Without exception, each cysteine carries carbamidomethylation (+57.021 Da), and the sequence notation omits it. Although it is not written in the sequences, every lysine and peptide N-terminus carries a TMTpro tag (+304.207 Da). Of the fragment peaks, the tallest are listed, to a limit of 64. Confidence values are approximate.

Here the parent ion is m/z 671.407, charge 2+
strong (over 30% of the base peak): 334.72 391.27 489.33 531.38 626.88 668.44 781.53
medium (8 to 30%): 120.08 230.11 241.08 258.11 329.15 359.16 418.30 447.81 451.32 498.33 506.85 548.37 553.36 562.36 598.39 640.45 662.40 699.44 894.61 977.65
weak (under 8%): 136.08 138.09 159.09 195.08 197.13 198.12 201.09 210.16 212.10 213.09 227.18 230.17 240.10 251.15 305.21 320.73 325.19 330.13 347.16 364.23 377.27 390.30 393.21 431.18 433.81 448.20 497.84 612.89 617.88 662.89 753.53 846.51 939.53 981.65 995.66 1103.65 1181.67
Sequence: ILHLLTQEA
Confidence: near certain
Molecular formula: C55[13C]7H105N13[15N]2O17; Theoretical neutral mass: 1340.7988 Da; Bonds covered: 8 of 8; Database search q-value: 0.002; Species: Mus musculus; Cleavage: one end was not made by the enzyme; Order not shown by the fragments: none
Ions assigned: 201.09: y2-H2O, 212.10: internal TQ-H2O, 227.18: internal LL, 230.11: internal TQ, 240.10: internal QE-H2O, 251.15: internal LH, 258.11: internal QE, 305.21: cleaved tag, 329.15: y3-H2O, 330.13: y3-NH3, 347.16: y3, 359.16: internal TQE, 364.23: internal LHL, 390.30: a1, 391.27: b4^2+, 418.30: b1, 431.18: y4-NH3, 447.81: b5^2+, 448.20: y4, 489.33: b6-H2O^2+, 498.33: b6^2+, 531.38: b2, 553.36: b7-H2O^2+, 562.36: b7^2+, 617.88: b8-H2O^2+, 626.88: b8^2+, 640.45: a3, 662.40: p-H2O^2+, 662.89: p-NH3^2+, 668.44: b3, 753.53: a4, 781.53: b4, 894.61: b5, 977.65: b6-H2O, 995.66: b6

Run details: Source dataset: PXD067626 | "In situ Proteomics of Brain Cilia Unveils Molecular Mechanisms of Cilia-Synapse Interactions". Sample from Mus musculus. Digestion: trypsin. Fragmentation by HCD.